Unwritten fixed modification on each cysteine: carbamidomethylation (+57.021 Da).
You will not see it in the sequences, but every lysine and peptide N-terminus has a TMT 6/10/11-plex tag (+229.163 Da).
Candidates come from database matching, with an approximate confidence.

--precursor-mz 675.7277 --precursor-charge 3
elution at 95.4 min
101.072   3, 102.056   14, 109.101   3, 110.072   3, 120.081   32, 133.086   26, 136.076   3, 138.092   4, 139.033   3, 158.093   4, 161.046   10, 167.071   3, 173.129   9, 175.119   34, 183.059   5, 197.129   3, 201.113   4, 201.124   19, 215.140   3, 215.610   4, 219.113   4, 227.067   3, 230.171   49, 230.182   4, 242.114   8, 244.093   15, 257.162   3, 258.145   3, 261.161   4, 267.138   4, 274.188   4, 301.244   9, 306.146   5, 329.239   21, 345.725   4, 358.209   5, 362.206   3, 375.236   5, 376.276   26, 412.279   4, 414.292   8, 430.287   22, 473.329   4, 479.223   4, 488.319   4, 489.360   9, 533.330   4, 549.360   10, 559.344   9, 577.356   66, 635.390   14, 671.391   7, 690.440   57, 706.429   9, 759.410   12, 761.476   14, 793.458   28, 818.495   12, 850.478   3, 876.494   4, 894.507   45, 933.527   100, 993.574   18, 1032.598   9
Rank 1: VTFLAGDVVTSAFLTVR (99%)
Mods: only the fixed ones | Formula: C91[13C]4H154N21[15N]O26 | Calculated mass: 2024.1509 Da | Precursor mass error: +5.1 ppm | Bonds covered: 16 of 16 | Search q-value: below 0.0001 | Protein match: Obscurin (Obscn, A2AAJ9) | Residues: 5358-5374 | Order taken from the database: none
Marked peaks: 175.119 [y1], 274.188 [y2], 375.236 [y3], 488.319 [y4], 635.390 [y5], 706.429 [y6], 793.458 [y7], 894.507 [y8], 993.574 [y9], 329.239 [b1], 430.287 [b2], 577.356 [b3], 690.440 [b4], 761.476 [b5], 818.495 [b6], 933.527 [b7], 1032.598 [b8], 158.093 [y1-NH3], 257.162 [y2-NH3], 358.209 [y3-NH3], 876.494 [y8-H2O], 412.279 [b2-H2O], 559.344 [b3-H2O], 301.244 [a1], 549.360 [a3], 173.129 [internal-VT-CO], 197.129 [internal-LT-H2O], 201.124 [internal-VT], 215.140 [internal-LT], 219.113 [internal-AF], 244.093 [internal-AGD], 261.161 [internal-FL], 306.146 [internal-SAF], 362.206 [internal-TFL], 120.081 [immonium F], 230.171 [whole tag]

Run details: Sample: Mus musculus. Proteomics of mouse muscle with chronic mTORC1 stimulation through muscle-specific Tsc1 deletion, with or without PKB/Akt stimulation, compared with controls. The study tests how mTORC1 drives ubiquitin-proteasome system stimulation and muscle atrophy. Experimental condition: material: skeletal muscle. The digestion used trypsin. Which instrument? Q Exactive HF.